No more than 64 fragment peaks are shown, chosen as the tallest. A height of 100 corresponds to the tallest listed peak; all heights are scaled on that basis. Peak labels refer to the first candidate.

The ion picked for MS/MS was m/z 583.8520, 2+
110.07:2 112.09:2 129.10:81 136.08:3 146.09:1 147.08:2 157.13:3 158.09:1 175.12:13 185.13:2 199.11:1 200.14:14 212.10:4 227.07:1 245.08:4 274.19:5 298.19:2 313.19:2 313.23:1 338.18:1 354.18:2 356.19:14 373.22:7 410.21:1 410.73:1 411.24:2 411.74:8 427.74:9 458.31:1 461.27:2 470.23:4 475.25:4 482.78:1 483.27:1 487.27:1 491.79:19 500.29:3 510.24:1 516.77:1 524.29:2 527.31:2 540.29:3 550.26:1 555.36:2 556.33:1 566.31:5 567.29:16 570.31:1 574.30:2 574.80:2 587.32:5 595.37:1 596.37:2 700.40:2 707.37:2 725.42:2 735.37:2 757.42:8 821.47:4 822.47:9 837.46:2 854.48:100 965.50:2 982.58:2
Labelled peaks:
175.12	y1 +R
274.19	y2 +V
500.29	y4 +PE
587.32	y5 +S
700.40	y6 +L
757.42	y7 +G
854.48	y8 +P
427.74	y8++
982.58	y9 +K
491.79	y9++
527.31	y10++ +A
185.13	b2 +LA
313.23	b3 +K
158.09	y1-NH3
837.46	y8-NH3
482.78	y9-H2O++
483.27	y9-NH3++
157.13	a2
200.14	int(AK)
112.09	Imm-R-NH3
Leading candidate: LAKPGLSPEVR
ID confidence: almost certain
Mods: none
Calculated mass: 1165.6819 Da
Error: +6.5 ppm
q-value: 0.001

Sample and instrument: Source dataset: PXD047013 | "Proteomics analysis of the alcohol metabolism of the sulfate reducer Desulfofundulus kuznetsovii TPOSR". The sample derives from Desulfofundulus sp. TPOSR. Sample conditions: strain: TPOSR (DSM 110707); genome: GCF_011393055.1; material: cells; treatment: methanol (20 mM) as electron donor; time: mid-exponential phase. Digestion was done with trypsin. Fragmentation by HCD; spectra measured on Orbitrap Exploris 480.